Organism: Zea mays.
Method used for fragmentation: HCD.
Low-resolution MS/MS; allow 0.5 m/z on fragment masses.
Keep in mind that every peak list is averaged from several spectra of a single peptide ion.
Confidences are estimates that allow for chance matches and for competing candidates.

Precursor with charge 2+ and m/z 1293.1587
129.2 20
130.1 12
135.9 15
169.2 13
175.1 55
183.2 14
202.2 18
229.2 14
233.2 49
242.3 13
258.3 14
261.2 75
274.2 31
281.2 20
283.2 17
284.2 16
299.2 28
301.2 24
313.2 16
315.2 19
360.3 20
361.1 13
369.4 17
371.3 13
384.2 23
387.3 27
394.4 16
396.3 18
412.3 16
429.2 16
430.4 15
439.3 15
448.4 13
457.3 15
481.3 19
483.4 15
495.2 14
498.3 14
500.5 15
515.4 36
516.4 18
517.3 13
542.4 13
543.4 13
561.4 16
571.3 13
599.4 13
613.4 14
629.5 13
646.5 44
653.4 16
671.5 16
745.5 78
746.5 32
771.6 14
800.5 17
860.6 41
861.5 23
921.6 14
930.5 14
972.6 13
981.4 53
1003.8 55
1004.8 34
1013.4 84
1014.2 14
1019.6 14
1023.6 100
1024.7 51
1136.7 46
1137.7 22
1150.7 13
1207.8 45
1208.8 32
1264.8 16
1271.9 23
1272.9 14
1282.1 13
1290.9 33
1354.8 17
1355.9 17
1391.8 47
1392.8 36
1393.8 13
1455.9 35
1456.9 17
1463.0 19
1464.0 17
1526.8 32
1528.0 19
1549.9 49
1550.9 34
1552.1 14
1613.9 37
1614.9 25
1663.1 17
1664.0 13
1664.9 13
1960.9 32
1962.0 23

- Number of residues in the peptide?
  Residues: 24.

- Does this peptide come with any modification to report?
  Yes. To report: oxidation on M14.

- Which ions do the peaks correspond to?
  175.1: y1, 274.2: y2, 387.3: y3, 515.4: y4, 646.5: y5, 745.5: y6, 860.6: y7, 1023.6: y8, 1136.7: y9, 1207.8: y10, 1354.8: y11, 1455.9: y12, 1526.8: y13, 1613.9: y14, 1013.4: y19++, 261.2: b2, 360.3: b3, 561.4: b5, 972.6: b10, 369.4: y3-H2O, 498.3: y4-NH3, 629.5: y5-NH3, 457.3: b4-NH3, 233.2: a2, 746.5: y6 isotope, 861.5: y7 isotope, 1024.7: y8 isotope, 1137.7: y9 isotope, 1208.8: y10 isotope, 1355.9: y11 isotope, 1456.9: y12 isotope, 1528.0: y13 isotope, 1614.9: y14 isotope

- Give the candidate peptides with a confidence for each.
  - LFVNSPGGSLSATM(ox)AIYDVMQLVR	near certain

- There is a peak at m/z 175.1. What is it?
  Ion y1 is the peak at m/z 175.1: the last residue (R), charge 1+.

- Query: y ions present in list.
  y1, y2, y3, y4, y5, y6, y7, y8, y9, y10, y11, y12, y13, y14 and y19.

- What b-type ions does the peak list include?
  b2, b3, b5 and b10.